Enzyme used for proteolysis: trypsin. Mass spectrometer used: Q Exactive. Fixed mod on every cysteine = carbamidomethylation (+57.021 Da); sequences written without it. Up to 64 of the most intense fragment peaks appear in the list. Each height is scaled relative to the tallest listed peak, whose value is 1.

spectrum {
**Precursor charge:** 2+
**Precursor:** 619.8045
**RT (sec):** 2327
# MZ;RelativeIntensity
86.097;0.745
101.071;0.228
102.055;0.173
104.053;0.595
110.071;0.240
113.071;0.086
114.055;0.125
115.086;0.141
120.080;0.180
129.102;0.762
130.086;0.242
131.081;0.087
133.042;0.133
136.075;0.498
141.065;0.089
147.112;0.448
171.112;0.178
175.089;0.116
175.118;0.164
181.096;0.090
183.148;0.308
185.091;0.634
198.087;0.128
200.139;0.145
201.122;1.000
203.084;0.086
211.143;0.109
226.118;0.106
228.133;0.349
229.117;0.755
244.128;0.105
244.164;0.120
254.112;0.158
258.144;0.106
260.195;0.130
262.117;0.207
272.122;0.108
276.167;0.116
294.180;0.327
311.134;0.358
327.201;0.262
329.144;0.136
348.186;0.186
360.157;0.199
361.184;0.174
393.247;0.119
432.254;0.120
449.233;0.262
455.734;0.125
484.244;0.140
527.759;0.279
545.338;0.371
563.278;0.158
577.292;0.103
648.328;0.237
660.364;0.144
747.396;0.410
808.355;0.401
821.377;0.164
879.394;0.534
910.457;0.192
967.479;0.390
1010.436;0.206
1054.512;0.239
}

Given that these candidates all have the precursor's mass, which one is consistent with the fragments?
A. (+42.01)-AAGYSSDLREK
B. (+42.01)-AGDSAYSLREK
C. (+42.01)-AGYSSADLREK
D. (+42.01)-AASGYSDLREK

(D)

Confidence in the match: secure, 99%
Annotation:
  86.097 imm. L/I
  102.055 imm. E
  114.055 b1
  129.102 y1-H2O
  130.086 y1-NH3
  136.075 imm. Y
  147.112 y1
  185.091 b2
  244.128 a3
  254.112 b3-H2O
  258.144 y2-H2O
  272.122 b3
  311.134 b4-H2O
  329.144 b4
  432.254 y3
  455.734 y7(2+)
  484.244 y8(2+)
  527.759 y9(2+)
  545.338 y4
  563.278 y10(2+)
  660.364 y5
  747.396 y6
  910.457 y7
  967.479 y8
  1054.512 y9